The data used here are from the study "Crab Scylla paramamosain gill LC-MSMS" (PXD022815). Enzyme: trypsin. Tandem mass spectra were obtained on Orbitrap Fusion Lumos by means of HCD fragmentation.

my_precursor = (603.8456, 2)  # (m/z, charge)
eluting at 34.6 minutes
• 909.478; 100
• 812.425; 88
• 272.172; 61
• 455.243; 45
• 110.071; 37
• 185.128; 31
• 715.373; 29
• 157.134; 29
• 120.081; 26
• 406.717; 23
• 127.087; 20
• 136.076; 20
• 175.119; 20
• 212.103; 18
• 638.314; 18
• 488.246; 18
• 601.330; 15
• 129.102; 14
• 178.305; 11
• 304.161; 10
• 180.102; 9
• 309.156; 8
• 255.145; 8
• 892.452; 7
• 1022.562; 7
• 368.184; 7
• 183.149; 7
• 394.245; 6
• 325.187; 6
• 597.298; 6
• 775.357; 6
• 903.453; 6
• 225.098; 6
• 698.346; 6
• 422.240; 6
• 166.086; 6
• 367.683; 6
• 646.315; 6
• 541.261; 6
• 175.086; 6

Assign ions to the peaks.
157.13 is a2; 175.12 is y1; 185.13 is b2; 212.10 is PN internal; 255.15 is y2-NH3; 272.17 is y2; 309.16 is PPN internal; 325.19 is PNI internal; 406.72 is y7++; 422.24 is LPPN internal; 455.24 is y8++; 488.25 is y4; 541.26 is PNISE internal; 601.33 is y5; 638.31 is PPNISE internal; 698.35 is y6-NH3; 715.37 is y6; 812.43 is y7; 892.45 is y8-NH3; 909.48 is y8; 1022.56 is y9

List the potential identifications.
1. ALLPPNISEPR (confident)

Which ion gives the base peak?
m/z 909.478 is due to y8, that is, the last 8 residues (PPNISEPR), charge 1+.

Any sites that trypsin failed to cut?
Zero.

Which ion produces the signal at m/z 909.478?
The peak at m/z 909.478 is assigned to y8, which represents the last 8 residues (PPNISEPR), charge 1+.

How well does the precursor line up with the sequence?
Theory gives m/z 603.8457; the error is then -0.1 ppm.